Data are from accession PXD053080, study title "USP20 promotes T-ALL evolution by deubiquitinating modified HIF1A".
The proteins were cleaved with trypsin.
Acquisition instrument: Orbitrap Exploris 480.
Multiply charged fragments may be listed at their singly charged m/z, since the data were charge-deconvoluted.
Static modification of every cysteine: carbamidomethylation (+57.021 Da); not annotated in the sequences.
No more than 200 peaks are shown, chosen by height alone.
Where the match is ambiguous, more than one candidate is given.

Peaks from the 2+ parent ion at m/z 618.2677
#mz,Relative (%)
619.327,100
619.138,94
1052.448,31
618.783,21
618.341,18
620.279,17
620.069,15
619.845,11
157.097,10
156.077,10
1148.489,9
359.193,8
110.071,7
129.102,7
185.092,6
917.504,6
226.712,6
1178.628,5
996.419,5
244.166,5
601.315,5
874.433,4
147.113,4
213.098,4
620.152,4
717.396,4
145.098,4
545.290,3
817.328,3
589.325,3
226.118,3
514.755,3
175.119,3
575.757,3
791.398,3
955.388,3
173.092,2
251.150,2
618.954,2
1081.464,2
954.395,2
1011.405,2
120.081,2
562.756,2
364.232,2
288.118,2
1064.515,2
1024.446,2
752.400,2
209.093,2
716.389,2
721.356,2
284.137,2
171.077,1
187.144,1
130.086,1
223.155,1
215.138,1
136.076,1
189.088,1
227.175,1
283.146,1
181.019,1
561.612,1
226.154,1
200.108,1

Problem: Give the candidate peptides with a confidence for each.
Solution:
1. SPPHCELMAGH | 0.99

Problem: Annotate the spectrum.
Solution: y1 +H at 156.08; y2 +G at 213.10; y3 +A at 284.14; y7 at 817.33; y8 +H at 954.40; y10 +PP at 1148.49; b2 +SP at 185.09; a2 at 157.10; imm(H) at 110.07

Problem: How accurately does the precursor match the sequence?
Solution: Expected m/z 618.2684; deviation -1.2 ppm.

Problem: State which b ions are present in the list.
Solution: b2.

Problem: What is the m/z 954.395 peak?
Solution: That's y8 at m/z 954.395, in other words the last 8 residues (HCELMAGH), charge 1+.

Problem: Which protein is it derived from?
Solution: Calcium homeostasis endoplasmic reticulum protein (CHERP, Q8IWX8), residues 186 to 196.